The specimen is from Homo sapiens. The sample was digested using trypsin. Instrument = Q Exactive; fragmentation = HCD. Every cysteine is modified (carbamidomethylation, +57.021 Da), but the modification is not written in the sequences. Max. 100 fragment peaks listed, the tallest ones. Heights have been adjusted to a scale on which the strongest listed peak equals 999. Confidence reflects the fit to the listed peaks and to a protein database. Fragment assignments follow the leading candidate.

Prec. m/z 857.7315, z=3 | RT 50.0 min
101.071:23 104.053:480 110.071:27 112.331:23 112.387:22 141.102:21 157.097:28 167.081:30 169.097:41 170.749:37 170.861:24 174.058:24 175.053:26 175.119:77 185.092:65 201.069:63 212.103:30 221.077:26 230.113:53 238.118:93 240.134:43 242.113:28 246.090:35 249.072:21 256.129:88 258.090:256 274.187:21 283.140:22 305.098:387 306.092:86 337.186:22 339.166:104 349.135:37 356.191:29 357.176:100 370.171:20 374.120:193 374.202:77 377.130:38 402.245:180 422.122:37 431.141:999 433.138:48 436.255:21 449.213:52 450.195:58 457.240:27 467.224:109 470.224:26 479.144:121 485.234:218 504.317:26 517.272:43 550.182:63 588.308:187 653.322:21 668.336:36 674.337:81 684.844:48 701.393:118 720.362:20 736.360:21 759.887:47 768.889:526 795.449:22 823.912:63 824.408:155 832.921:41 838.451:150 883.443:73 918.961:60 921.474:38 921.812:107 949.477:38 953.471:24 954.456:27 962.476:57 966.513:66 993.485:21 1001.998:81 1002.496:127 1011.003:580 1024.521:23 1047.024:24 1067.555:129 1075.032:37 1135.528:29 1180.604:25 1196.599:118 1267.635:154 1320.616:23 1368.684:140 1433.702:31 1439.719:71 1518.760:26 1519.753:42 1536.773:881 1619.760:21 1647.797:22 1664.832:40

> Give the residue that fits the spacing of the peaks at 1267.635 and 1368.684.
The gap equals 101.049 and corresponds to threonine (T), which has a residue mass of 101.048.

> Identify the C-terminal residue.
Arginine, R.

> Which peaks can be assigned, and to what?
- 101.071: imm. Q
- 104.053: imm. M
- 110.071: imm. H
- 141.102: internal AP-CO
- 157.097: internal PS-CO
- 167.081: internal PS-H2O
- 169.097: internal AP
- 175.119: y1
- 185.092: internal PS
- 212.103: internal TQ-H2O
- 230.113: internal TQ
- 238.118: internal APS-H2O
- 256.129: internal APS
- 274.187: y2
- 357.176: internal PSAT
- 402.245: y3
- 470.224: internal PATAE
- 485.234: internal PSATQ
- 517.272: y4
- 588.308: y5
- 684.844: y12(2+)
- 701.393: y6
- 720.362: y13(2+)
- 759.887: y14-H2O(2+)
- 768.889: y14(2+)
- 823.912: y15-H2O(2+)
- 824.408: y15-NH3(2+)
- 832.921: y15(2+)
- 838.451: y7
- 883.443: y16(2+)
- 918.961: y17(2+)
- 949.477: y8-NH3
- 953.471: y18-H2O(2+)
- 962.476: y18(2+)
- 966.513: y8
- 1001.998: y19-H2O(2+)
- 1002.496: y19-NH3(2+)
- 1011.003: y19(2+)
- 1067.555: y9
- 1075.032: y21(2+)
- 1196.599: y10
- 1267.635: y11
- 1368.684: y12
- 1439.719: y13
- 1518.760: y14-H2O
- 1519.753: y14-NH3
- 1536.773: y14
- 1647.797: y15-NH3
- 1664.832: y15

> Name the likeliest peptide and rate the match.
MMCGAPSATQPATAETQHIADQVR (prob. 0.99)

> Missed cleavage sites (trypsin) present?
Missed cleavages: none.

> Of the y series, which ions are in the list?
y1, y2, y3, y4, y5, y6, y7, y8, y9, y10, y11, y12, y13, y14, y15, y16, y17, y18, y19 and y21.

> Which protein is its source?
Cystatin-B (CSTB, P04080), residues 1 to 24.